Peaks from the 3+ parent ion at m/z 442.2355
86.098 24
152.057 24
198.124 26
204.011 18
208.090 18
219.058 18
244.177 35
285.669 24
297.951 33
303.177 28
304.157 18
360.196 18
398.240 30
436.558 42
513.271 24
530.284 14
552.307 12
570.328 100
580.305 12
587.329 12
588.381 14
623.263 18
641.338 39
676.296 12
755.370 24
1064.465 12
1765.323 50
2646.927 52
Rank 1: [Carbamidomethyl]-LNIDQNPGTAPK
Estimated confidence: tentative
Runners-up: none
Precursor neutral mass: 1323.685 Da
Fragment matches: 570.328 = y(6)+, 285.669 = y(6)++, 398.240 = b(3)+, 513.271 = b(4)+, 641.338 = b(5)+, 755.370 = b(6)+, 552.307 = y(6)-H2O+, 436.558 = prec-NH3+++, 86.098 = imm. L/I

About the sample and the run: Origin (species): Klebsiella pneumoniae. Sample conditions: extract: phosphopeptide enrichment. Digestion: trypsin. Note that the instrument was TripleTOF 5600.